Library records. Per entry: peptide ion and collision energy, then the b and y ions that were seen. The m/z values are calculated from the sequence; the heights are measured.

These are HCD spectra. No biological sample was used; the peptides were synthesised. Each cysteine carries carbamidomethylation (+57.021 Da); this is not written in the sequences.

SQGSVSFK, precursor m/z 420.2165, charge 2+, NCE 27
147.113 ... 9% y1
216.098 ... 30% b2
273.119 ... 2% b3
294.181 ... 10% y2
376.701 ... 2% y7++
381.213 ... 18% y3
480.282 ... 5% y4
567.314 ... 6% y5
624.335 ... 100% y6
752.394 ... 1% y7

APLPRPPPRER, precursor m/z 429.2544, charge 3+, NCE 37
169.097 ... 63% b2
175.119 ... 73% y1
282.181 ... 4% b3
304.162 ... 8% y2
327.688 ... 14% y5++
376.214 ... 100% y6++
491.801 ... 6% b9++
502.791 ... 71% y8++
535.335 ... 4% b5
556.322 ... 4% b10++
557.315 ... 10% y4
559.333 ... 29% y9++
607.859 ... 33% y10++
654.368 ... 12% y5
751.421 ... 57% y6

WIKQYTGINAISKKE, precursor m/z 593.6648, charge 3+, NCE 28
148.060 ... 19% y1
276.155 ... 23% y2
300.171 ... 24% b2
302.687 ... 8% y5++
338.205 ... 12% y6++
360.197 ... 1% b5++
395.227 ... 48% y7++
404.250 ... 10% y3
410.721 ... 6% b6++
428.266 ... 3% b3
439.232 ... 12% b7++
451.769 ... 10% y8++
480.280 ... 12% y9++
491.282 ... 52% y4
495.774 ... 9% b8++
530.803 ... 9% y10++
552.795 ... 22% b9++
556.324 ... 8% b4
588.314 ... 84% b10++
604.366 ... 51% y5
612.335 ... 11% y11++
644.856 ... 1% b11++
675.404 ... 36% y6
676.364 ... 24% y12++
719.388 ... 6% b5
740.412 ... 100% y13++
752.420 ... 1% b13++
789.446 ... 60% y7
796.954 ... 18% y14++
816.467 ... 9% b14++
820.435 ... 6% b6
877.457 ... 36% b7
902.531 ... 2% y8
959.552 ... 9% y9
990.541 ... 15% b8
1060.600 ... 3% y10
1104.584 ... 1% b9
1175.621 ... 5% b10
1223.663 ... 2% y11

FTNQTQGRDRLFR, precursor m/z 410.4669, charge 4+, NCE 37
175.119 ... 83% y1
249.123 ... 17% b2
296.190 ... 84% y4++
307.179 ... 3% y7+++
322.187 ... 33% y2
349.865 ... 9% y8+++
353.703 ... 17% y5++
383.548 ... 16% y9+++
426.234 ... 41% y10+++
435.271 ... 47% y3
460.265 ... 7% y7++
464.248 ... 100% y11+++
497.931 ... 88% y12+++
524.294 ... 7% y8++
574.818 ... 19% y9++
591.373 ... 9% y4
638.847 ... 9% y10++
659.337 ... 3% b11++
695.869 ... 7% y11++
746.392 ... 5% y12++

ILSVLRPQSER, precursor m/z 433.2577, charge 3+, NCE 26
175.119 ... 2% y1
227.175 ... 7% b2
443.249 ... 4% y7++
492.783 ... 5% y8++
536.299 ... 100% y9++
592.841 ... 26% y10++